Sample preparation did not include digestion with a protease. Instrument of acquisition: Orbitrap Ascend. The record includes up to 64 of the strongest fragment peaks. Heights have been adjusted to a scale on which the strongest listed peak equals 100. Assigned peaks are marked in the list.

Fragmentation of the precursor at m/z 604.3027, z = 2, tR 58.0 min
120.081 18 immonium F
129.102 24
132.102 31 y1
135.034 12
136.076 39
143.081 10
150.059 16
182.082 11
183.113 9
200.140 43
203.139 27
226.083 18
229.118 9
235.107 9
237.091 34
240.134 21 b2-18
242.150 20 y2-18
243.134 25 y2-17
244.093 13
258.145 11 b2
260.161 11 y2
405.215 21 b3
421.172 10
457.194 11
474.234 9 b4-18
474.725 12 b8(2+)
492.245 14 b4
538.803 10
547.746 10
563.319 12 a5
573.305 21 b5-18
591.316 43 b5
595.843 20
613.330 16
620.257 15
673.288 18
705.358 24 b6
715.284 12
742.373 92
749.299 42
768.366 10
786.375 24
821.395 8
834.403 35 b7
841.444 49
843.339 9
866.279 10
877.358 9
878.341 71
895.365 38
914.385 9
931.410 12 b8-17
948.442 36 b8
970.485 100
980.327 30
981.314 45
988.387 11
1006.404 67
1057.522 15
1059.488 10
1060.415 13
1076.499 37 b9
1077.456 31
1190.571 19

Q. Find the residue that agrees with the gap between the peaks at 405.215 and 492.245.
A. The step is 87.030; serine (S) has residue mass 87.032 and matches it.

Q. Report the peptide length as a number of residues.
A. Residues: 10.

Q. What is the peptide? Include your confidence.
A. KEFSVNENQL 0.99

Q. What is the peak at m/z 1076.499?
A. The ion b9 accounts for m/z 1076.499: the first 9 residues (KEFSVNENQ), charge 1+.

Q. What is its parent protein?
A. 1-phosphatidylinositol 4,5-bisphosphate phosphodiesterase gamma-2 (PLCG2, P16885), residues 1233 to 1242.

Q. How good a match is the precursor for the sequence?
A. m/z calculated: 604.3013. Resulting error: +2.3 ppm.